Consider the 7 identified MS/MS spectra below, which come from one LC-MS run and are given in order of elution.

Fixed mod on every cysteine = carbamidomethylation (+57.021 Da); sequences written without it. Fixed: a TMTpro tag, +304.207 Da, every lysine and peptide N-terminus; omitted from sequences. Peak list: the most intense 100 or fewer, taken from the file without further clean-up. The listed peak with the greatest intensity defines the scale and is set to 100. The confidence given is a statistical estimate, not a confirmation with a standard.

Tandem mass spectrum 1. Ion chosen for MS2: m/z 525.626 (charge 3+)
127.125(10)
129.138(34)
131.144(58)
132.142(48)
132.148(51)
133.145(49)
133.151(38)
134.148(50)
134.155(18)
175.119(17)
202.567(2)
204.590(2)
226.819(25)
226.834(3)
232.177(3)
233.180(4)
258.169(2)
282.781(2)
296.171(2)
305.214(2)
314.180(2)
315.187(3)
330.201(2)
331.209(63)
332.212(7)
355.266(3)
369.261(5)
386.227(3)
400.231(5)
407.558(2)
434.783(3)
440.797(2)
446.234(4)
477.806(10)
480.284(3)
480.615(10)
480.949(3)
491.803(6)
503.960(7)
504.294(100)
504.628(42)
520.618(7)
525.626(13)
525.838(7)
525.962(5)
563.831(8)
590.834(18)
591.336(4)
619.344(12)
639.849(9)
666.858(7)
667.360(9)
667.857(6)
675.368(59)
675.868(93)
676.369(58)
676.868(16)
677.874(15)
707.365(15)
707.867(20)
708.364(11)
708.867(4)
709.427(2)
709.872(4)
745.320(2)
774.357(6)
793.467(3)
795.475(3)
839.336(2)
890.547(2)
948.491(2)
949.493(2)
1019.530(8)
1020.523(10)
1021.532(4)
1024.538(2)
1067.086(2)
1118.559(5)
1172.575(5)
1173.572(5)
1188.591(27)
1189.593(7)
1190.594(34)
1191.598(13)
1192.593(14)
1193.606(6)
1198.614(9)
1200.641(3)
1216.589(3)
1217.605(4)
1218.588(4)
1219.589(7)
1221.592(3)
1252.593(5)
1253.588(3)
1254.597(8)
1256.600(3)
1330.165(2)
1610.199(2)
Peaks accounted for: y1 +R = 175.119; y3 +GV = 331.209; y4 +D = 446.234; b1++ +K = 369.261; b2++ +M = 434.783; b3++ +N = 491.803; y3-NH3 = 314.180; y7-CH4SO = 774.357; prec-CH4SO+++ = 504.294; prec+++ = 525.626; cleaved tag = 305.214; tag reporter = 127.125; tag reporter = 129.138; tag reporter = 131.144; tag reporter = 132.142; tag reporter = 132.148; tag reporter = 133.145; tag reporter = 133.151; tag reporter = 134.148; tag reporter = 134.155; y3 isotope = 332.212; prec-CH4SO+++ isotope = 504.628; prec+++ isotope = 525.962
Peptide matches: {"KMNM[Oxidation]DGVR": "90%"}
Modifications: oxidation on M4

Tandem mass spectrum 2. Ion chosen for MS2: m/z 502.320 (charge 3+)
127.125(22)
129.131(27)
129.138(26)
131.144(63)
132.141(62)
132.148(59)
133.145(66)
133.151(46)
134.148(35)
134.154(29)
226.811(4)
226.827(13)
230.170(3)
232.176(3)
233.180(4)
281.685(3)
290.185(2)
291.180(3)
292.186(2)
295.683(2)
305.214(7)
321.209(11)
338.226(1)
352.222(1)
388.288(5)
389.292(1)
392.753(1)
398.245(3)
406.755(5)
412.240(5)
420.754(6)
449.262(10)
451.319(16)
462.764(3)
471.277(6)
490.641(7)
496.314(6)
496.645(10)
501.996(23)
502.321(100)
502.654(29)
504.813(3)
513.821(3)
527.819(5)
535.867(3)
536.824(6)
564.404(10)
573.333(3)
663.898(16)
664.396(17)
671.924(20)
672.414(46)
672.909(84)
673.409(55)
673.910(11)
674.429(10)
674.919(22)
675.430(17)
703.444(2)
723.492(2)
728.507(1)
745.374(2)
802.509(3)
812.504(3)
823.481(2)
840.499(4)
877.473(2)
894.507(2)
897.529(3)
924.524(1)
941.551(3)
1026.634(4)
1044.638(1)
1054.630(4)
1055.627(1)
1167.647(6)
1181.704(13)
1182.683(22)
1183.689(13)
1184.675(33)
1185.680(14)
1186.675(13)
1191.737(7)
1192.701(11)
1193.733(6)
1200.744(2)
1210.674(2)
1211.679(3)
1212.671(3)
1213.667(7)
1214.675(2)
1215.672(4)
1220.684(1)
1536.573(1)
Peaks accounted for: y1 +K = 451.319; y2 +I = 564.404; y4 +HT = 802.509; y6 +EL = 1044.638; b2++ +RE = 295.683; b3 +L = 703.444; b3++ = 352.222; b4 +H = 840.499; b4++ = 420.754; b5 +T = 941.551; b5++ = 471.277; b6 +I = 1054.630; b6++ = 527.819; y4-H2O++ = 392.753; y6-H2O = 1026.634; y6-H2O++ = 513.821; b2-NH3 = 573.333; b4-NH3 = 823.481; b4-NH3++ = 412.240; b5-NH3 = 924.524; b5-NH3++ = 462.764; a4 = 812.504; prec-H2O+++ = 496.314; prec-NH3+++ = 496.645; prec+++ = 502.321; cleaved tag = 305.214; tag reporter = 127.125; tag reporter = 129.131; tag reporter = 129.138; tag reporter = 131.144; tag reporter = 132.141; tag reporter = 132.148; tag reporter = 133.145; tag reporter = 133.151; tag reporter = 134.148; tag reporter = 134.154; prec+++ isotope = 502.654; b6 isotope = 1055.627
Peptide matches: {"RELHTIK": "99%"}
Modifications: only the fixed ones

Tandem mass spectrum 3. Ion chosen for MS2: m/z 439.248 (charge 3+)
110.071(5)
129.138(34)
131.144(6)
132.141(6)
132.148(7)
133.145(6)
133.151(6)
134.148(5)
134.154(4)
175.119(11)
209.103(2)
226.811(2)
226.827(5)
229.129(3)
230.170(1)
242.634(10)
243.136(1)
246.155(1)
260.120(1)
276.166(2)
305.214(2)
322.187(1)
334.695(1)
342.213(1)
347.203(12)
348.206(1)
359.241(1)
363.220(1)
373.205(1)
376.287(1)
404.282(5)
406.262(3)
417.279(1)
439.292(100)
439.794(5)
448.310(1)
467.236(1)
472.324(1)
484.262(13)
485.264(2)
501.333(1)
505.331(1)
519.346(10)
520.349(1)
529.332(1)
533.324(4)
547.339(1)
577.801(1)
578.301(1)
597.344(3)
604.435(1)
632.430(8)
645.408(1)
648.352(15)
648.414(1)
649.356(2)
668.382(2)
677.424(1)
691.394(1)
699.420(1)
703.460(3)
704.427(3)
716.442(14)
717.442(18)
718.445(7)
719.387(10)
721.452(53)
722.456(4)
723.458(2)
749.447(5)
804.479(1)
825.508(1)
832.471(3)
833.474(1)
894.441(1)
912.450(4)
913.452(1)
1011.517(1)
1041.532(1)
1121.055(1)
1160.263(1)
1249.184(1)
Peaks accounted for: y1 +R = 175.119; y2 +T = 276.166; y3 +A = 347.203; y4 +H = 484.262; y4++ = 242.634; y5 +L = 597.344; y6 +A = 668.382; y6++ = 334.695; y8 +ED = 912.450; b1 +V = 404.282; b2 +E = 533.324; b3 +D = 648.352; b4 +A = 719.387; b5 +L = 832.471; y4-NH3 = 467.236; y8-H2O = 894.441; a1 = 376.287; a2 = 505.331; a4 = 691.394; a5 = 804.479; int. HA = 209.103; int. ALH = 322.187; immonium H = 110.071; cleaved tag = 305.214; tag reporter = 129.138; tag reporter = 131.144; tag reporter = 132.141; tag reporter = 132.148; tag reporter = 133.145; tag reporter = 133.151; tag reporter = 134.148; tag reporter = 134.154; y4++ isotope = 243.136; y3 isotope = 348.206; y4 isotope = 485.264; b3 isotope = 649.356; b5 isotope = 833.474; y8 isotope = 913.452
Peptide matches: {"VEDALHATR": "99%"}
Modifications: only the fixed ones

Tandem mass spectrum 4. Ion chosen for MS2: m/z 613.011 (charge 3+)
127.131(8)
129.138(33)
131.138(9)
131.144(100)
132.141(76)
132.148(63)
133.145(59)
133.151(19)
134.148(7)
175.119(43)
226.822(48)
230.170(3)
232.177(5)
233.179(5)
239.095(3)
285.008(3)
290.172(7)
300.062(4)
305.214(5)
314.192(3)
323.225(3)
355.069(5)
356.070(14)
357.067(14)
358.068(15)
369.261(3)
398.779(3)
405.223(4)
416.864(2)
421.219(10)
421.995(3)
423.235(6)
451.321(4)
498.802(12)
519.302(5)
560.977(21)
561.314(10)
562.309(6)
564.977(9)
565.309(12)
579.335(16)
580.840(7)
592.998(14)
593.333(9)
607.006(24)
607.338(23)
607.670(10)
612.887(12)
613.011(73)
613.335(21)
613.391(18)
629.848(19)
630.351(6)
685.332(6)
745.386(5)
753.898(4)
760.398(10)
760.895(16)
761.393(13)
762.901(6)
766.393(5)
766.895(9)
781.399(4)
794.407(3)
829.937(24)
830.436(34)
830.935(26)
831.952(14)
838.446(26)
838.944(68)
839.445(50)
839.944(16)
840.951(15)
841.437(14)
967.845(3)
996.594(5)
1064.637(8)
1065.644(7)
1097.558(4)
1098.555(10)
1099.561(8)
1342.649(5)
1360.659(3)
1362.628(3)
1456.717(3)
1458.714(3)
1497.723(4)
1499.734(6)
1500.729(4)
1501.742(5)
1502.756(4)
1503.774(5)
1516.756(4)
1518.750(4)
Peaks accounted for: y1 +R = 175.119; y4 +TFR = 579.335; y4++ = 290.172; y6 +FD = 841.437; y6++ = 421.219; b1++ +K = 369.261; b4 +SGD = 996.594; b4++ = 498.802; b6++ +FD = 629.848; b8++ +TF = 753.898; b9++ +R = 831.952; y2-NH3 = 314.192; y4-NH3 = 562.309; b8-NH3++ = 745.386; prec-H2O+++ = 607.006; prec+++ = 613.011; int. TFR = 405.223; cleaved tag = 305.214; tag reporter = 127.131; tag reporter = 129.138; tag reporter = 131.138; tag reporter = 131.144; tag reporter = 132.141; tag reporter = 132.148; tag reporter = 133.145; tag reporter = 133.151; tag reporter = 134.148; prec-H2O+++ isotope = 607.338; prec-H2O+++ 2nd isotope = 607.670; b6++ isotope = 630.351
Peptide matches: {"KSGDFDTFRR": "99%"}
Modifications: only the fixed ones

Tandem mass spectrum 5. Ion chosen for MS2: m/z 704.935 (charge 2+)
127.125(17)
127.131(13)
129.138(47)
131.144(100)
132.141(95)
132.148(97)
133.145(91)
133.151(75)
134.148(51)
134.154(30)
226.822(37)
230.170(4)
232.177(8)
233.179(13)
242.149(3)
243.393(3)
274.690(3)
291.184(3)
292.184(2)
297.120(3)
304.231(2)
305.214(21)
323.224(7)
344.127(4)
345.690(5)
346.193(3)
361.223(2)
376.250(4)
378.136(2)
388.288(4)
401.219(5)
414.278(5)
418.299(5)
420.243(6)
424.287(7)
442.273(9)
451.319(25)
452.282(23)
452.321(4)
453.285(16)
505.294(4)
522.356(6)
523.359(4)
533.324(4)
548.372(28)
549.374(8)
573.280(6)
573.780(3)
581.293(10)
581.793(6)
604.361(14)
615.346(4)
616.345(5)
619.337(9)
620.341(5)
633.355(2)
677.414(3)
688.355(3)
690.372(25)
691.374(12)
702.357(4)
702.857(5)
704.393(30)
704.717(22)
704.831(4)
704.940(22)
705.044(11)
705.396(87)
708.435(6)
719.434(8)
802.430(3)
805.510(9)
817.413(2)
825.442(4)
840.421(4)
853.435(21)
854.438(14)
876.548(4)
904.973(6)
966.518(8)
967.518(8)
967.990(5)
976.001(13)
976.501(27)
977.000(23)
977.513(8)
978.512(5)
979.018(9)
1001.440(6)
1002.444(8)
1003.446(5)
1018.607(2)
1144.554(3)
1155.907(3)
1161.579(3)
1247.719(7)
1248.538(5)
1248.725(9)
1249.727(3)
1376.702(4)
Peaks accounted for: y1 +K = 451.319; y5 = 805.510; y6 +A = 876.548; b1 +D = 420.243; b2 +I = 533.324; b3 +A = 604.361; prec++ = 704.940; cleaved tag = 305.214; tag reporter = 127.125; tag reporter = 127.131; tag reporter = 129.138; tag reporter = 131.144; tag reporter = 132.141; tag reporter = 132.148; tag reporter = 133.145; tag reporter = 133.151; tag reporter = 134.148; tag reporter = 134.154; y1 isotope = 452.321
Peptide matches: {"DIAPSLGK": "90%"}
Modifications: only the fixed ones

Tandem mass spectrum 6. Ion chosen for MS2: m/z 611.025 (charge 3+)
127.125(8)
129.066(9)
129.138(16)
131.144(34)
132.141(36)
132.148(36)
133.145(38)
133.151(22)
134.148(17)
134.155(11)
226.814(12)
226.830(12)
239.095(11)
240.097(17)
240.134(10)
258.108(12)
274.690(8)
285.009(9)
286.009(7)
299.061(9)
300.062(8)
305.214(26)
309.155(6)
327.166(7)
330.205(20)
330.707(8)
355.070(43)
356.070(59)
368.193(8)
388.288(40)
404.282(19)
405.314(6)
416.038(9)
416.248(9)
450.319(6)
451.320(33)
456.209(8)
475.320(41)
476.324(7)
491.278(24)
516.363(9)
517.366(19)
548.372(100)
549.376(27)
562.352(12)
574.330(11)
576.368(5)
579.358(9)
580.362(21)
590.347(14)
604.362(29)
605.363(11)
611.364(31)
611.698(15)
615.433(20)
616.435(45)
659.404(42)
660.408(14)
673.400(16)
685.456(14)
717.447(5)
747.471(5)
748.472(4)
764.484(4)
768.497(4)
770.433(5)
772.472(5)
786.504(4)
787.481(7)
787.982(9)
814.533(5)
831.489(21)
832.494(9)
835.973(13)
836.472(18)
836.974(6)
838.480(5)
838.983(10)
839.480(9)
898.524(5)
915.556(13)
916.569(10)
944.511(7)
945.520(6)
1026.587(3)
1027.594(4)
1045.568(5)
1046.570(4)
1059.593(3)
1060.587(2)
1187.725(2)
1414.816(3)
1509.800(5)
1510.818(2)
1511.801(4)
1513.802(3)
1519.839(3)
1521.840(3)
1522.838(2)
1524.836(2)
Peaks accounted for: y5 = 574.330; y6 +V = 673.400; y7 +V = 772.472; y9 +GD = 944.511; y10 +T = 1045.568; b1 +V = 404.282; b2 +A = 475.320; b4 +PI = 685.456; b5 +T = 786.504; b8 +TGD = 1059.593; b5-H2O = 768.497; cleaved tag = 305.214; tag reporter = 127.125; tag reporter = 129.138; tag reporter = 131.144; tag reporter = 132.141; tag reporter = 132.148; tag reporter = 133.145; tag reporter = 133.151; tag reporter = 134.148; tag reporter = 134.155; b2 isotope = 476.324; y9 isotope = 945.520; y10 isotope = 1046.570
Peptide matches: {"VAPITTGDVVLQSAR": "90%"}
Modifications: only the fixed ones

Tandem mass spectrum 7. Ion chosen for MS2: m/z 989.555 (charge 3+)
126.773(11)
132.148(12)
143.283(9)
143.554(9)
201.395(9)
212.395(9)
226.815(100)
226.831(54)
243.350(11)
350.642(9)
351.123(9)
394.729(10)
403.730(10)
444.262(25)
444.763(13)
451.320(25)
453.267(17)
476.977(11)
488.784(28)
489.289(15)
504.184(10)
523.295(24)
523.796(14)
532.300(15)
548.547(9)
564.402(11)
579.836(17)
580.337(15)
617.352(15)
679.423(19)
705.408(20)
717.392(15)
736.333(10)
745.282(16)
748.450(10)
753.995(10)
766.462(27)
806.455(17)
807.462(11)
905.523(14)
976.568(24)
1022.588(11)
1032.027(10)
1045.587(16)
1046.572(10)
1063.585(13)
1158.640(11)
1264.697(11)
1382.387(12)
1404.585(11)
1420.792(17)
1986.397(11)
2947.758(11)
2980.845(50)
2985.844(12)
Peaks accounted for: y1 +K = 451.320; y2 +L = 564.402; y3 +D = 679.423; y4 +S = 766.462; y6 +QQ = 1022.588; y8 +LE = 1264.697; y10 +GV = 1420.792; b4 = 705.408; b5 +T = 806.455; b6 +V = 905.523; b7 +A = 976.568; b8 +S = 1063.585; y4-H2O = 748.450; y20-NH3++ = 1158.640; b8-H2O = 1045.587; tag reporter = 132.148; b5 isotope = 807.462
Peptide matches: {"LDTATVASLGEAIGVLEQQSDLK": "99%"}
Modifications: only the fixed ones

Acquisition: Digestion protease: trypsin. MS/MS acquired on Orbitrap Fusion Lumos.